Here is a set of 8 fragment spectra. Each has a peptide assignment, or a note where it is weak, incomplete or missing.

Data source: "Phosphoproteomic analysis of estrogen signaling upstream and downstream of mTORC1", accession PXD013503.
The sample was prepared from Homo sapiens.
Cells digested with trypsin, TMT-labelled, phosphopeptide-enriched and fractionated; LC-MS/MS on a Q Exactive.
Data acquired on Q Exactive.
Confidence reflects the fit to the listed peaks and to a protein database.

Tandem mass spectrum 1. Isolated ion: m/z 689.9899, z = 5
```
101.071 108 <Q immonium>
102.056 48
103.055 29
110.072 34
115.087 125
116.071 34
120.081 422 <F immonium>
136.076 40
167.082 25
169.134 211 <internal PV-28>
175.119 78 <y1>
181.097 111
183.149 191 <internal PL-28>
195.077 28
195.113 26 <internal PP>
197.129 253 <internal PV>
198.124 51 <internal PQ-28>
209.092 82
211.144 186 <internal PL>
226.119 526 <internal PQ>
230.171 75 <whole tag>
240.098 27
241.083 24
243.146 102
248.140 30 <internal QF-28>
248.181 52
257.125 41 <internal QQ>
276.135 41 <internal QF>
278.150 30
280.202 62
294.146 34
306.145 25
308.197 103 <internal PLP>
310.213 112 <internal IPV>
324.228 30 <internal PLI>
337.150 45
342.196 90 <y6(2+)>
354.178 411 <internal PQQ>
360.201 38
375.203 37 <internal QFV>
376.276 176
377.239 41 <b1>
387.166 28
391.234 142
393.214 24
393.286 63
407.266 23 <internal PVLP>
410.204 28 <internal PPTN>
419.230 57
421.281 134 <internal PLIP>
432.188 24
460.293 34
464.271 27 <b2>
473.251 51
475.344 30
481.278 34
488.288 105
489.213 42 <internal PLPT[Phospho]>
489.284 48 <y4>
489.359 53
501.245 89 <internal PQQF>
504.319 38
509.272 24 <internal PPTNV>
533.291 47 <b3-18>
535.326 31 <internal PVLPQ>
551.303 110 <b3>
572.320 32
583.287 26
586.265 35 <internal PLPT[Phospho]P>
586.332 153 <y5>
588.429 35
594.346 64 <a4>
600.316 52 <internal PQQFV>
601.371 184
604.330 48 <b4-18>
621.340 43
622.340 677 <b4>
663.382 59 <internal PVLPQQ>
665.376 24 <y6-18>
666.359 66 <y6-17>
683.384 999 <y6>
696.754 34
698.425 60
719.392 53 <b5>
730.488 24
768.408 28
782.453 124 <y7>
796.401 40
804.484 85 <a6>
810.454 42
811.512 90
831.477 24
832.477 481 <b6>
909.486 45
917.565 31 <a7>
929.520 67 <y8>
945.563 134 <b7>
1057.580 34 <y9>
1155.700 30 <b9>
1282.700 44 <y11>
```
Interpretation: [TMT6plex]-FSSAPLIPLPT[Phospho]PPIIPVLPQQFVPPTNVR at M+1
Estimated probability: 0.99
PTMs: a TMT 6/10/11-plex tag on the N-terminus and phosphorylation on T11; Bond coverage: 16 of 28; Source protein: Epithelial splicing regulatory protein 1 (ESRP1, Q6NXG1); Precursor neutral mass: 3444.913 Da (M+1 peak)

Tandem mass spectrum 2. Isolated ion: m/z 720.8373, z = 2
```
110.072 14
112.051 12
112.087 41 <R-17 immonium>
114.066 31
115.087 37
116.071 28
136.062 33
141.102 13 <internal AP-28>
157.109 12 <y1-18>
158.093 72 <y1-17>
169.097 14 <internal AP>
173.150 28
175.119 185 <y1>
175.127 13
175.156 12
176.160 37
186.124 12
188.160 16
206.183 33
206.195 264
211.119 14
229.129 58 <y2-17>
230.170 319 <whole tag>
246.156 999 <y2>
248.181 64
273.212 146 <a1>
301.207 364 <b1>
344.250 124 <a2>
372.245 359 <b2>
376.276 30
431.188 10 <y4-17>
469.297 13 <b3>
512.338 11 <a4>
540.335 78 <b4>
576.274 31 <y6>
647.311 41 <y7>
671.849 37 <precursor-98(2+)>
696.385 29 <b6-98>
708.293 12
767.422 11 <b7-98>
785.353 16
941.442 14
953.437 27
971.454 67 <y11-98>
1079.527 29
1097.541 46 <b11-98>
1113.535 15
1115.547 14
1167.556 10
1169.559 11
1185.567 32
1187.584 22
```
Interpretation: [TMT6plex]-AAPASS[Phospho]AGASDAR
Estimated probability: 0.55
Alternative assignments: [TMT6plex]-AAPAS[Phospho]SAGASDAR (confidence 0.45)
Too few site-determining ions to place the modification firmly.
Source protein: Lysophosphatidylcholine acyltransferase 1 (LPCAT1, Q8NF37); Precursor neutral mass: 1439.660 Da

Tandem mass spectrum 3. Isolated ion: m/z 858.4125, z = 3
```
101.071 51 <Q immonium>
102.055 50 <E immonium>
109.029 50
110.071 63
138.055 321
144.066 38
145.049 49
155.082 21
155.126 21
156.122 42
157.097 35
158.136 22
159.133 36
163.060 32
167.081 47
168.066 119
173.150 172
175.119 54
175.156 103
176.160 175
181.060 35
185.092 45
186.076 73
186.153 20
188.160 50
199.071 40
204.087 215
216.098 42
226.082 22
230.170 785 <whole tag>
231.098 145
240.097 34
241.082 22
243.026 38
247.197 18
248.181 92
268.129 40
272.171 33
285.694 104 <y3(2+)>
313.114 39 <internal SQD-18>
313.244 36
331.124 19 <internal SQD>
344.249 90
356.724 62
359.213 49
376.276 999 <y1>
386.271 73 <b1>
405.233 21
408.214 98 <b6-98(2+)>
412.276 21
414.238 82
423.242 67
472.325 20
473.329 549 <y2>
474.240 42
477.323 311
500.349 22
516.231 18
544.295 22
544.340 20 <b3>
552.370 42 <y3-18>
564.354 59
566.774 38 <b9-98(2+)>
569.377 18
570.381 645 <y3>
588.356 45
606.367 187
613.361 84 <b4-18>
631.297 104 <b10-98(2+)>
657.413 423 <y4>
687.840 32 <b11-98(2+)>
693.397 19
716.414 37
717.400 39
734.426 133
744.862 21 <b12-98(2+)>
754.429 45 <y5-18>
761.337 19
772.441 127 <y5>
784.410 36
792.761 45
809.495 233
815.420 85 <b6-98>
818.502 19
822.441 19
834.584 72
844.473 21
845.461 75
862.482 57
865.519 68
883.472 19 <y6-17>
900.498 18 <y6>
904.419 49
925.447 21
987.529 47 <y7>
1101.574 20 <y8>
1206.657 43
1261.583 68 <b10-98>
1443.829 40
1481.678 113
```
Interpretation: [TMT6plex]-RSASS[Phospho]DTSEELNSQDSPPK[TMT6plex]
Estimated probability: 0.45
Alternative assignments: [TMT6plex]-RSAS[Phospho]SDTSEELNSQDSPPK[TMT6plex] (confidence 0.45); [TMT6plex]-RSASSDTS[Phospho]EELNSQDSPPK[TMT6plex] (confidence 0.05)
Too few site-determining ions to place the modification firmly.
Source protein: Na(+)/H(+) exchange regulatory cofactor NHE-RF1 (NHERF1, O14745); Precursor neutral mass: 2572.216 Da

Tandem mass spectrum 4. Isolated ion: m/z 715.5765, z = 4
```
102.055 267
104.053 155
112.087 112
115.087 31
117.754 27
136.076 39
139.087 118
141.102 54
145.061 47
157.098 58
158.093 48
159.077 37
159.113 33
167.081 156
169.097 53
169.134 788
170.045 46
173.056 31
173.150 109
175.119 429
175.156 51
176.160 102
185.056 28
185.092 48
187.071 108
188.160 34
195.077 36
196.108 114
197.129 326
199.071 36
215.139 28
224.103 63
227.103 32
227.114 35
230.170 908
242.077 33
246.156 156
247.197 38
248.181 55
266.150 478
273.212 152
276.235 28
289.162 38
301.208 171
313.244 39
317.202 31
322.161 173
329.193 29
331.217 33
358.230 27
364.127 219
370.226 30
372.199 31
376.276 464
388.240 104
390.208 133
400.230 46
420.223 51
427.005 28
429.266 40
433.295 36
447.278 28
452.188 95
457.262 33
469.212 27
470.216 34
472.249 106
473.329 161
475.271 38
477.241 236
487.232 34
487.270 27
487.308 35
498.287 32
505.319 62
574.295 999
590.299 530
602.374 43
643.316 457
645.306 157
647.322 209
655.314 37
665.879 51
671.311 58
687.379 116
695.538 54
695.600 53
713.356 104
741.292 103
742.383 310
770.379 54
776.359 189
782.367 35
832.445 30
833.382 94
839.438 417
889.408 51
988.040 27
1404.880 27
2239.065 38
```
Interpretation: no peptide assigned
Precursor neutral mass: 2858.277 Da

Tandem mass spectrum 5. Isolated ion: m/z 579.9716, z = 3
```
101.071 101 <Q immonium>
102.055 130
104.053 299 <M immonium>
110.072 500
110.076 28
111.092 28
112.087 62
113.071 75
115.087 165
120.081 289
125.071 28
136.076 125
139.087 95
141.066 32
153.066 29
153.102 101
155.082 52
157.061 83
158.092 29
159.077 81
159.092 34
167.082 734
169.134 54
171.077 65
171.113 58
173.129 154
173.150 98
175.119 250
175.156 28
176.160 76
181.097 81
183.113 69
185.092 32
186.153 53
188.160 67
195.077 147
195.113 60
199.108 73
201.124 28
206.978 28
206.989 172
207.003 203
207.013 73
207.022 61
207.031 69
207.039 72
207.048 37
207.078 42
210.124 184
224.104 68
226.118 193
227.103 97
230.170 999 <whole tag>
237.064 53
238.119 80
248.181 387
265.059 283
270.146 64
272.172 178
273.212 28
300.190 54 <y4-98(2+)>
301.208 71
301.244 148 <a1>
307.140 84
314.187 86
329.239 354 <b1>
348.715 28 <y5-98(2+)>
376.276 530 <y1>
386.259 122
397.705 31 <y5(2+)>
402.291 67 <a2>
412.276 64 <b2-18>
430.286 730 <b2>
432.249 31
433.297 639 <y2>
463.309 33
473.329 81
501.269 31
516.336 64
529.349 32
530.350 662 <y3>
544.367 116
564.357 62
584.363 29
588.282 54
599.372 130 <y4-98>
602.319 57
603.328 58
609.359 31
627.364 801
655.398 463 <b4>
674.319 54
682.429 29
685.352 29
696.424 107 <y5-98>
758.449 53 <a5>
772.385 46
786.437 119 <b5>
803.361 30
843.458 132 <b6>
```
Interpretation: [TMT6plex]-VTPQMGTPS[Phospho]PGK[TMT6plex]
Estimated probability: 0.98
PTMs: a TMT 6/10/11-plex tag on the N-terminus, phosphorylation on S9 and a TMT 6/10/11-plex tag on K12; Bond coverage: 9 of 11; Source protein: Histone acetyltransferase KAT6B (KAT6B, Q8WYB5); Precursor neutral mass: 1736.893 Da

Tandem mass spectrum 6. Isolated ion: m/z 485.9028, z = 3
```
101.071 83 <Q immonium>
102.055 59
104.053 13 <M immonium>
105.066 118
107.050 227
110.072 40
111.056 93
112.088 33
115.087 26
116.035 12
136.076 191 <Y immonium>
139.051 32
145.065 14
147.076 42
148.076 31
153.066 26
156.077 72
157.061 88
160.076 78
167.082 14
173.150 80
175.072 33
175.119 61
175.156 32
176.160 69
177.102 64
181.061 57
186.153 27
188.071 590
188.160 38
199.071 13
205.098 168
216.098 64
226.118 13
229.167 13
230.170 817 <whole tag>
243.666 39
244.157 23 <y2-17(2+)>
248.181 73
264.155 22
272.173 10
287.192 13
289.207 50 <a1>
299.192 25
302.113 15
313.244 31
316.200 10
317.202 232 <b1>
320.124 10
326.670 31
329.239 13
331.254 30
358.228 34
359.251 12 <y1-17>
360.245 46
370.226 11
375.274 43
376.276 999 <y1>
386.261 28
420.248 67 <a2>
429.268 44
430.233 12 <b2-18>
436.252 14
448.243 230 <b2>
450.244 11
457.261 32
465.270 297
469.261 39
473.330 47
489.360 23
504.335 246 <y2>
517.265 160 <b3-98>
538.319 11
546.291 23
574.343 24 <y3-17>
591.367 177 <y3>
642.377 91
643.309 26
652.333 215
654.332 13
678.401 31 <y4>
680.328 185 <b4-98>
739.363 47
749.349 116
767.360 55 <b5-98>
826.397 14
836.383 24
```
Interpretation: [TMT6plex]-SMS[Phospho]YSSQK[TMT6plex]
Estimated probability: 0.95
PTMs: a TMT 6/10/11-plex tag on the N-terminus, phosphorylation on S3 and a TMT 6/10/11-plex tag on K8; Bond coverage: 6 of 7; Source protein: Palmitoyltransferase ZDHHC5 (ZDHHC5, Q9C0B5); Precursor neutral mass: 1454.687 Da

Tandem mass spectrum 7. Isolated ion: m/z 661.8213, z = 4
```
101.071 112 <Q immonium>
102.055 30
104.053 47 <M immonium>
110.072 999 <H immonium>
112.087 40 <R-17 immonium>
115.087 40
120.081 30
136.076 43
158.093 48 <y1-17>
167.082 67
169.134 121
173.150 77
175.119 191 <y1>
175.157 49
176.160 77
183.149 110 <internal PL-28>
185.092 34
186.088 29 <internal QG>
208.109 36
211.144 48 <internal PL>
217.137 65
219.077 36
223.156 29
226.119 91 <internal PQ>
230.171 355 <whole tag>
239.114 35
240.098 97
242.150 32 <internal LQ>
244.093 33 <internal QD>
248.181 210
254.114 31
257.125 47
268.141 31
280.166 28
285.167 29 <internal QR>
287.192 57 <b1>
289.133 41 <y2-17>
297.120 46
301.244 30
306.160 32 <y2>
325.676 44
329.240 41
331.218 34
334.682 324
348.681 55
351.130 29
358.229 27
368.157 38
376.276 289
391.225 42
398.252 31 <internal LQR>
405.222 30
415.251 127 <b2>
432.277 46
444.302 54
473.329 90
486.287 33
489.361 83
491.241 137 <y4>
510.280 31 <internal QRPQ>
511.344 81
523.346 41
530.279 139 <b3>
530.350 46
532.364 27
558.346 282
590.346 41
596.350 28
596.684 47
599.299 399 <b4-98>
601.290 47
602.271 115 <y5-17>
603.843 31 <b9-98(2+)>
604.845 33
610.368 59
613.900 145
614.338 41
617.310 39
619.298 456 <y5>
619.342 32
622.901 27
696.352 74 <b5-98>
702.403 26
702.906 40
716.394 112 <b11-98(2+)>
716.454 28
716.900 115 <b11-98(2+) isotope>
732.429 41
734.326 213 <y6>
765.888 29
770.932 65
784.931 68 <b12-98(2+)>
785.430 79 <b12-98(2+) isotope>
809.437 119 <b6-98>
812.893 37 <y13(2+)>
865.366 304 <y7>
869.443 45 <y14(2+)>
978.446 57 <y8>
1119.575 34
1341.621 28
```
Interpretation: [TMT6plex]-GQDS[Phospho]PLLQRPQHLMDQGQMR
Estimated probability: 0.99
PTMs: a TMT 6/10/11-plex tag on the N-terminus and phosphorylation on S4; Bond coverage: 12 of 19; Source protein: Brefeldin A-inhibited guanine nucleotide-exchange protein 3 (ARFGEF3, Q5TH69); Precursor neutral mass: 2643.256 Da

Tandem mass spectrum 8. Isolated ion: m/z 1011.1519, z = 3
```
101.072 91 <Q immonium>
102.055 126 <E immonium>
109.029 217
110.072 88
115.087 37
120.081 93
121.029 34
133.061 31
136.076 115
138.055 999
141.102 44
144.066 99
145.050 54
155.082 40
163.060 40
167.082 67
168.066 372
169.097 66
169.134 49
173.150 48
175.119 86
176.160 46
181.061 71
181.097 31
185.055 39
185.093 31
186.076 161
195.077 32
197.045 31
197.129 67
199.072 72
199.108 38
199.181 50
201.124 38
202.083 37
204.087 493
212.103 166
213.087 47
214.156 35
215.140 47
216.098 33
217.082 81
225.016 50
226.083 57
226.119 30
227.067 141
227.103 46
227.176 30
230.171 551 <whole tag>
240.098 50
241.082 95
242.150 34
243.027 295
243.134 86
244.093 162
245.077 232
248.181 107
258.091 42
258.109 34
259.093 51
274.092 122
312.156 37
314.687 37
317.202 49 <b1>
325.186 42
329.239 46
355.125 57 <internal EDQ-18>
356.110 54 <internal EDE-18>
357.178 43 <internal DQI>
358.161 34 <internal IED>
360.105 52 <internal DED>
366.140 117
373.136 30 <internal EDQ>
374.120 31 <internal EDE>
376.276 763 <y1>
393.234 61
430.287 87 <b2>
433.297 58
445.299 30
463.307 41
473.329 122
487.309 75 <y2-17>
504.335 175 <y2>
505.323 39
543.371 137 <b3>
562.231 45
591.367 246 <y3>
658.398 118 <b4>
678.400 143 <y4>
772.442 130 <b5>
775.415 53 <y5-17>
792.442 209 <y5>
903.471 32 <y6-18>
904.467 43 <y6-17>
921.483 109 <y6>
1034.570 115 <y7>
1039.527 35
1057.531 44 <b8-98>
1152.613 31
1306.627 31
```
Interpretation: [TMT6plex]-SLIDNS[Phospho]SEIEDEDQILENSSQK[TMT6plex]
Estimated probability: 0.50
Alternative assignments: [TMT6plex]-SLIDNSS[Phospho]EIEDEDQILENSSQK[TMT6plex] (confidence 0.50)
Too few site-determining ions to place the modification firmly.
Source protein: Fanconi-associated nuclease 1 (FAN1, Q9Y2M0); Precursor neutral mass: 3030.434 Da